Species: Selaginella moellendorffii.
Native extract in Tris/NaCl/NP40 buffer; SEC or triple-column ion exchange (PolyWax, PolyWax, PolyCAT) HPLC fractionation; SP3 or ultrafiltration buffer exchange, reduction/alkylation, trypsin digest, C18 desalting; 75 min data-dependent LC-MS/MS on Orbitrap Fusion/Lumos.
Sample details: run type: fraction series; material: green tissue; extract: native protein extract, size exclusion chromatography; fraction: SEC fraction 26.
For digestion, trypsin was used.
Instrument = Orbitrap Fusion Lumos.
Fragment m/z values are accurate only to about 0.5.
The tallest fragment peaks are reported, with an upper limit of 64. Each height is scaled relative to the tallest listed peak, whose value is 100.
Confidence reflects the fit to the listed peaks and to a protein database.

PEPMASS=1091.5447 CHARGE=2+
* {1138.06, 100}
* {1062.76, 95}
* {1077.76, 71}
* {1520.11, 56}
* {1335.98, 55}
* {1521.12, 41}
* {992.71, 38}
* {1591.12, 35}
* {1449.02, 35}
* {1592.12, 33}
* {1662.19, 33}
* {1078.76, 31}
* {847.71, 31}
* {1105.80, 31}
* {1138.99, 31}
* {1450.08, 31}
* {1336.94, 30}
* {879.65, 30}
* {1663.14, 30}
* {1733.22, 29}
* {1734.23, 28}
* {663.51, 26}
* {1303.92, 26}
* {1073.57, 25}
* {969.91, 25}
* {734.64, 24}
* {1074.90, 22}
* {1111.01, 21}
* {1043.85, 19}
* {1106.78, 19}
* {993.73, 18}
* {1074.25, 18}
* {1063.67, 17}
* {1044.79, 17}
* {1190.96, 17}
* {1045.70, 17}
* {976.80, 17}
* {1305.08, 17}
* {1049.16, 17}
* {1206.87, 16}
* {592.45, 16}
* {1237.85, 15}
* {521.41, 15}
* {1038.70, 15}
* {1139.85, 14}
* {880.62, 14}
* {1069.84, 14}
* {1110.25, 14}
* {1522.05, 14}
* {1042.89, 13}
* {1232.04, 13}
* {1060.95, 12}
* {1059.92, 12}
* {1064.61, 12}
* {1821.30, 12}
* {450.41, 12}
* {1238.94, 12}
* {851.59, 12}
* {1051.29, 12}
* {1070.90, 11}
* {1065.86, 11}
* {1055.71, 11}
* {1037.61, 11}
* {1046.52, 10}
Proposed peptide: YRDEVSELITELAAAASSEK (prob. 0.99)
PTMs: none
Chemical formula: C93H152N24O36
Precursor mass error: -2.4 ppm
Explained intensity: 58%
Backbone bonds with an ion: 10 of 19
Neutral mass: 2181.075 Da
Order taken from the database: Y1-V5, S6-E7, S17-K20
Identified fragments:
| m/z | ion |
|---|---|
| 450.41 | y4+ |
| 521.41 | y5+ |
| 592.45 | y6+ |
| 663.51 | y7+ or b5+ |
| 734.64 | y8+ |
| 847.71 | y9+ |
| 851.59 | a7+ |
| 879.65 | b7+ |
| 880.62 | b7+ isotope |
| 976.80 | y10+ |
| 992.71 | b8+ |
| 993.73 | b8+ isotope |
| 1077.76 | y11+ |
| 1078.76 | y11+ isotope |
| 1105.80 | b9+ |
| 1106.78 | b9+ isotope |
| 1190.96 | y12+ |
| 1206.87 | b10+ |
| 1303.92 | y13+ |
| 1305.08 | y13+ isotope |
| 1335.98 | b11+ |
| 1336.94 | b11+ isotope |
| 1449.02 | b12+ |
| 1450.08 | b12+ isotope |
| 1520.11 | y15+ |
| 1521.12 | y15+ isotope |
| 1591.12 | b14+ |
| 1592.12 | b14+ isotope |
| 1662.19 | b15+ |
| 1663.14 | b15+ isotope |
| 1733.22 | b16+ |
| 1734.23 | b16+ isotope |